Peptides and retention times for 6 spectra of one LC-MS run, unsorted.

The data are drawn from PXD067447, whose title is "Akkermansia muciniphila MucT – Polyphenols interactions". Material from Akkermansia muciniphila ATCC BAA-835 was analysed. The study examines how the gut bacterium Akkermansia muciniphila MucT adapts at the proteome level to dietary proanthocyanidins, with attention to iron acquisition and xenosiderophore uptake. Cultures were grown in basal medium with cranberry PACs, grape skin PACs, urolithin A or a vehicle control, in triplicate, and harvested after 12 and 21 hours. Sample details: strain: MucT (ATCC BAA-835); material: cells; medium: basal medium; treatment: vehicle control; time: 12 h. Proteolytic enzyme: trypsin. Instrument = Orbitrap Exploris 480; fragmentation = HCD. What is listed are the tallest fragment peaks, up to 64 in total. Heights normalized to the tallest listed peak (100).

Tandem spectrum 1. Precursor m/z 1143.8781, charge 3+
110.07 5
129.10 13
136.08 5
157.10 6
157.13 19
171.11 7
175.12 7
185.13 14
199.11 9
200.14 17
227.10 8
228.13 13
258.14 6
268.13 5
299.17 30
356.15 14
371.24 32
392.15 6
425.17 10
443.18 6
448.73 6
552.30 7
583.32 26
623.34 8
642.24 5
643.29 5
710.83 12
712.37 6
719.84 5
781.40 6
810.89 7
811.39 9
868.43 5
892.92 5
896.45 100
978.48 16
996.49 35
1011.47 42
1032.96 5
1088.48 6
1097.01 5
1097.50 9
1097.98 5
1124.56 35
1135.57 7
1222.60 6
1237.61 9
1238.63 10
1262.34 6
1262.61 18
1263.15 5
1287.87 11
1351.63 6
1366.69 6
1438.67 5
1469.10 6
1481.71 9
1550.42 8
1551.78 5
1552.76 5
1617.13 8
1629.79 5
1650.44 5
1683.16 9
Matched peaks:
896.45,y8
1011.47,y9
996.49,b10
1124.56,y10
371.24,y3
583.32,y5
157.13,int LA-CO
978.48,b10-H2O
356.15,int PEE
185.13,int LA
710.83,b14-H2O^2+
811.39,b16-NH3^2+
199.11,int PE-CO
1097.50,b20^2+ 13C
1481.71,y13
623.34,b6
227.10,int PE
175.12,y1
810.89,b16-H2O^2+
552.30,b5
171.11,b2
1351.63,b13
1222.60,b12
392.15,int FDE
781.40,b8
443.18,int PEES
1366.69,y12
1088.48,b20-NH3^2+
712.37,y6
448.73,y8^2+
868.43,b9
892.92,b17-NH3^2+
110.07,imm. H
719.84,b14^2+
136.08,imm. Y
643.29,int PEESIS
1097.01,b20^2+
1438.67,b14
Candidates:
- LGMHLAGTSQPEESISYFDEILDPSEPDPVR (99%)
RT (min): 45.6

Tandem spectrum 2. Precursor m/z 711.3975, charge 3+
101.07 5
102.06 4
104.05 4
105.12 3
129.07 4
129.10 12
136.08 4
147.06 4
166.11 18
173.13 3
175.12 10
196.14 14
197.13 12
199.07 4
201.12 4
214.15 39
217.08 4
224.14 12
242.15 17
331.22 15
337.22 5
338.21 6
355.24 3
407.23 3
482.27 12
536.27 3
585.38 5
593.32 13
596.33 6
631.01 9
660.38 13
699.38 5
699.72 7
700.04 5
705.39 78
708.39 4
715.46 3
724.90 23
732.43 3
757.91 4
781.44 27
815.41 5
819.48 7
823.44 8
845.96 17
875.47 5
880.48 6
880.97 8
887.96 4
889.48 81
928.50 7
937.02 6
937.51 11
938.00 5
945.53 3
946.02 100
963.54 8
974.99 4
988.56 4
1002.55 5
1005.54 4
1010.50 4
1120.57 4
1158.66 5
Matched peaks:
946.02,y16^2+
889.48,y15^2+
705.39,prec-H2O^3+
214.15,a2
781.44,y13^2+
724.90,y12^2+
166.11,y2^2+
845.96,y14^2+
242.15,b2
331.22,y2
593.32,y15^3+
660.38,y11^2+
482.27,y8^2+
224.14,b2-H2O
937.51,y16-NH3^2+
175.12,y1
631.01,y16^3+
963.54,y8
880.97,y15-NH3^2+
880.48,y15-H2O^2+
937.02,y16-H2O^2+
596.33,y10^2+
338.21,b3-NH3
1002.55,y17^2+
337.22,b3-H2O
101.07,a1
129.07,int GA
201.12,int IS
217.08,int SE
199.07,int SE-H2O
136.08,imm. Y
102.06,imm. E
945.53,y8-H2O
173.13,int IS-CO
355.24,b3
Candidates:
- QIISEIEKLDLYLGADRR (99%)
RT (min): 39.2

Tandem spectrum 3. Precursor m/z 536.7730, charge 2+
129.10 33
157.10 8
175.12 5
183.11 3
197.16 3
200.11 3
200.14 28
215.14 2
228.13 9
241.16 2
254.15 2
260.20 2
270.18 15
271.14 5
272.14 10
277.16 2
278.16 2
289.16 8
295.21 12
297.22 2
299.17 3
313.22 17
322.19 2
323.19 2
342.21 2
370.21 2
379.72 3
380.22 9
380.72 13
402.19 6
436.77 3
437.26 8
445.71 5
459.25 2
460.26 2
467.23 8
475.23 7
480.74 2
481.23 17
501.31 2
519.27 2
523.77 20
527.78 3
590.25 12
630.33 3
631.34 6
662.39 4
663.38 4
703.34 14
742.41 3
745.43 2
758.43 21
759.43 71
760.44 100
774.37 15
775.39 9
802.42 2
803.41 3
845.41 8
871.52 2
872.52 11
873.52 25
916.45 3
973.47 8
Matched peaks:
129.10,a2
200.14,a3
774.37,y7
703.34,y6
590.25,y5
272.14,y2-NH3
228.13,b3
973.47,y10
289.16,y2
845.41,y8
157.10,b2
475.23,y4
175.12,y1
271.14,int GAAA
916.45,y9
299.17,b4
370.21,b5
342.21,a5
Candidates:
- VGAAALDADNR (99%)
RT (min): 12.8

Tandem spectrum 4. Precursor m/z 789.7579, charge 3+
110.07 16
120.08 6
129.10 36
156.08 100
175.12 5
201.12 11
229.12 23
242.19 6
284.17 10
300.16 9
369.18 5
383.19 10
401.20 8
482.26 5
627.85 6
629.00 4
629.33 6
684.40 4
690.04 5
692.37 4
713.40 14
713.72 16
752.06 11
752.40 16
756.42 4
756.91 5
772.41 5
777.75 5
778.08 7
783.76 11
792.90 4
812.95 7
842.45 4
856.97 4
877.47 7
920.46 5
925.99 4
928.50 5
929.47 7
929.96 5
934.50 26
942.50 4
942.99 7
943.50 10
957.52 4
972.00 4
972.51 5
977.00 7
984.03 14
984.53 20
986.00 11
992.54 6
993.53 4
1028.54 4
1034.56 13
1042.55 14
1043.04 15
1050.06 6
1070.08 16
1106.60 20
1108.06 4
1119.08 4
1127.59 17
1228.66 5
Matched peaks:
156.08,y1
934.50,y16^2+
229.12,b2
984.53,b9
1106.60,b20^2+
1127.59,y20^2+
752.40,y20^3+ 13C
713.72,y19^3+
1070.08,y19^2+
110.07,imm. H
1042.55,b19^2+
984.03,y17^2+
1034.56,y18^2+
783.76,prec-H2O^3+
752.06,y20^3+
986.00,b18^2+
201.12,a2
284.17,y2
383.19,b4-H2O
300.16,b3
401.20,b4
929.47,b17^2+
977.00,b18-H2O^2+
812.95,y14^2+
877.47,y15^2+
627.85,y11^2+
242.19,int LK
482.26,b5-H2O
756.91,y13^2+ 13C
690.04,y18^3+
920.46,b17-H2O^2+
792.90,b14^2+
692.37,y12^2+
925.99,y16-NH3^2+
684.40,y6
756.42,y13^2+
1119.08,y20-NH3^2+
Candidates:
- IDATVNELKEERDAVSSLLKH (99%)
RT (min): 32.7

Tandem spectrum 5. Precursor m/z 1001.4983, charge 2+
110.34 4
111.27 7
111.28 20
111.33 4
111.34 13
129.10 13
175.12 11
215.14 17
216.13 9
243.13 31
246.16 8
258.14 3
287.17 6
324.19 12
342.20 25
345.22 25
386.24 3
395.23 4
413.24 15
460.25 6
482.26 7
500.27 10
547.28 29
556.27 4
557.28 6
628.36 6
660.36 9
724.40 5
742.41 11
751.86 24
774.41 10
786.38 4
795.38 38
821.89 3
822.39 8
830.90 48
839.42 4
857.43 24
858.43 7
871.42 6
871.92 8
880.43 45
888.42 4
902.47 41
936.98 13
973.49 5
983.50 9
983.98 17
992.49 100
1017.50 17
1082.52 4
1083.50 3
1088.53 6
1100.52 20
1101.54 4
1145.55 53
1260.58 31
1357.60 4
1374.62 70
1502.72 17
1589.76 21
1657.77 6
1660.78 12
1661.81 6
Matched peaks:
992.49,prec-H2O^2+
1374.62,y13
1145.55,y11
830.90,y16^2+
880.43,y17^2+
902.47,y8
795.38,y15^2+
243.13,b2
1260.58,y12
547.28,y5
342.20,b3
345.22,y3
751.86,y14^2+
857.43,b8
1589.76,y15
1100.52,b11
1017.50,y9
1502.72,y14
215.14,a2
413.24,b4
936.98,y18^2+
1660.78,y16
324.19,b3-H2O
742.41,b7
175.12,y1
774.41,y7
500.27,b5
216.13,int SK
660.36,y6
246.16,y2
871.92,y17-NH3^2+
822.39,y16-NH3^2+
482.26,b5-H2O
460.25,y4
1088.53,y10
1657.77,b16
287.17,int ASK
871.42,y17-H2O^2+
724.40,b7-H2O
786.38,y15-H2O^2+
839.42,b8-H2O
395.23,b4-H2O
1357.60,y13-NH3
1082.52,b11-H2O
386.24,int VASK
821.89,y16-H2O^2+
258.14,int VAS
1083.50,b11-NH3
Candidates:
- EIVASKNDGADQNISDVAR (99%)
RT (min): 16.3

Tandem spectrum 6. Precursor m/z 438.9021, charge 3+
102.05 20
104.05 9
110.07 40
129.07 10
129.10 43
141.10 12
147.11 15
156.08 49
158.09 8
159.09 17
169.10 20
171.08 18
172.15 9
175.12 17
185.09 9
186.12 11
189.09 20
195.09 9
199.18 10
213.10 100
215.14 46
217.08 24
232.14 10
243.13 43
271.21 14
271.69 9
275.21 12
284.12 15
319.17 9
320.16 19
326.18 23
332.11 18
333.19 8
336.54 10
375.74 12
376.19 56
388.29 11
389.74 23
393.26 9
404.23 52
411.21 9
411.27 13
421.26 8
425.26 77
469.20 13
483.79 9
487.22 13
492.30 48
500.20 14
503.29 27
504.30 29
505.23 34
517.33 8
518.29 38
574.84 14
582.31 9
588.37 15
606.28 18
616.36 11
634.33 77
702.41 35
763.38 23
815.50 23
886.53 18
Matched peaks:
492.30,y9^2+
129.10,y1-H2O
702.41,y6
217.08,b2
815.50,y7
189.09,a2
102.05,imm. E
886.53,y8
332.11,b3
588.37,y5
147.11,y1
500.20,b5
275.21,y2
388.29,y3
483.79,y9-NH3^2+
517.33,y4
Candidates:
- TDDPALNAELKK (99%)
Likely also present: RKTAIAHAWLTEGSGR [z=4] - y1 175.12, y2 232.14, y3 319.17, y4 376.19, y5 505.23, y6 606.28
RT (min): 15.0